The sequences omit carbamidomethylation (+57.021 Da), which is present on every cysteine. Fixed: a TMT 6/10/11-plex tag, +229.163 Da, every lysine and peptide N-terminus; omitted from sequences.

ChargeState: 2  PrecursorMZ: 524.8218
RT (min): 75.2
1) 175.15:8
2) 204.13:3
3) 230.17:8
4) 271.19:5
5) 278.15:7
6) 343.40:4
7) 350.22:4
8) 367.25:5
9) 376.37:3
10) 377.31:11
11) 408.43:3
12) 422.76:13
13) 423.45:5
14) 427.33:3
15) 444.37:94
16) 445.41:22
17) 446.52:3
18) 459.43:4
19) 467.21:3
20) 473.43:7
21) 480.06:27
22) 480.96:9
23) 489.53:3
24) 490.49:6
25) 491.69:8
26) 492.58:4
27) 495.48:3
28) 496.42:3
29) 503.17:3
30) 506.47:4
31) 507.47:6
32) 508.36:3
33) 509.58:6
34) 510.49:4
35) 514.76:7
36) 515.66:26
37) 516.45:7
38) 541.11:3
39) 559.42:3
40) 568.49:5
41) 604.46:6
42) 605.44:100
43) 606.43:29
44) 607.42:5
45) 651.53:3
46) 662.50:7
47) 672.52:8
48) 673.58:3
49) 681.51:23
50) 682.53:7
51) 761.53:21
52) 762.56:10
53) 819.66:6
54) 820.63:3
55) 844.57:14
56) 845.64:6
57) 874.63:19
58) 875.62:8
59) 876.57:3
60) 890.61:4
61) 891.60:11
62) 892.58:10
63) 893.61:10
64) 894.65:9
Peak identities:
175.15 → y1 +R
444.37 → y4 +GVL
559.42 → y5 +N(deam)
672.52 → y6 +I
377.31 → b1 +F
490.49 → b2 +I
605.44 → b3 +N(deam)
662.50 → b4 +G
761.53 → b5 +V
874.63 → b6 +L
427.33 → y4-NH3
445.41 → y4 isotope
606.43 → b3 isotope
673.58 → y6 isotope
762.56 → b5 isotope
875.62 → b6 isotope
Top hit: FIN(deam)GVLR
Confidence: near certain
Modified residues: deamidation on N3
Chemical formula: C46[13C]4H82N11[15N]O12
Precursor mass error: +1.0 ppm
Cleavages seen: 6 of 6
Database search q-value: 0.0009
Precursor neutral mass: 1047.629 Da

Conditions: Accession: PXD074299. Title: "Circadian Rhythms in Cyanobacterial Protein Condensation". Sampled organism(s): Synechococcus elongatus PCC 7942 = FACHB-805. Sample conditions: strain: PCC 7942; time: dusk; extract: insoluble pellet fraction. Digested with trypsin. Fragmentation by CID; spectra measured on Orbitrap Fusion Lumos. Fragments were measured at unit resolution, so match them within 0.5 m/z.